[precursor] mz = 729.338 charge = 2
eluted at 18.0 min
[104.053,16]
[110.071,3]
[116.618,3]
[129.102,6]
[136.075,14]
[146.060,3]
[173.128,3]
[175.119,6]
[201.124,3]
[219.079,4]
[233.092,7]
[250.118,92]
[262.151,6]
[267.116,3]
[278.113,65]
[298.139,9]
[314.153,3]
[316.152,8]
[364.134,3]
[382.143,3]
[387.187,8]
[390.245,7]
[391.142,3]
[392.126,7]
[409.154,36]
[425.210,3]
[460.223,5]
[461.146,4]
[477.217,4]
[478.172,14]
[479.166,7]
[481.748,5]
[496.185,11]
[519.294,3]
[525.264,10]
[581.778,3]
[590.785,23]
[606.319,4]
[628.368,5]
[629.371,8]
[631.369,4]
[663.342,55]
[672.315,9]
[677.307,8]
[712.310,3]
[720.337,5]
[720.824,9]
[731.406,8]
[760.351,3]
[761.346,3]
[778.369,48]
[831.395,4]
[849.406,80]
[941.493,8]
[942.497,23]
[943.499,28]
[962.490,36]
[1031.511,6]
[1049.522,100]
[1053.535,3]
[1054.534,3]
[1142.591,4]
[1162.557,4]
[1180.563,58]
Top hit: NYMSLADGSEKSR (99%)
PTMs: none
Elemental formula: C59H96N18O23S
Monoisotopic mass: 1456.6616 Da
Source protein: Uncharacterized protein (Amuc_2112, B2UPP3)
Protein positions: 924-936
Organism: Akkermansia muciniphila
Order not fixed by the main ion series: S9-E10
Fragment ions:
imm(M): 104.053
imm(Y): 136.075
int SL-28: 173.128
y1: 175.119
int SL: 201.124
int MS: 219.079
a2: 250.118
y2: 262.151
b2: 278.113
int YMS-18: 364.134
int YMS: 382.143
y3: 390.245
b3-18: 391.142
b3-17: 392.126
b3: 409.154
y8^2+: 425.210
b4-18: 478.172
y9^2+: 481.748
b4: 496.185
y10^2+: 525.264
y11-18^2+: 581.778
y11^2+: 590.785
y5: 606.319
y6: 663.342
y12^2+: 672.315
p-18^2+: 720.337
p-17^2+: 720.824
y7-18: 760.351
y7-17: 761.346
y7: 778.369
y8-18: 831.395
y8: 849.406
y9: 962.490
y10-18: 1031.511
y10: 1049.522
y11-18: 1162.557
y11: 1180.563
Likely interfering peptide: DSIAQPDTPPSSIK (2+), giving b3 316.152, b4 387.187, y6 628.368, y9 941.493

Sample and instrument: Material from Akkermansia muciniphila ATCC BAA-835 was analysed. The peptides come from proteins digested with trypsin. How were the spectra acquired? On Orbitrap Exploris 480, using HCD.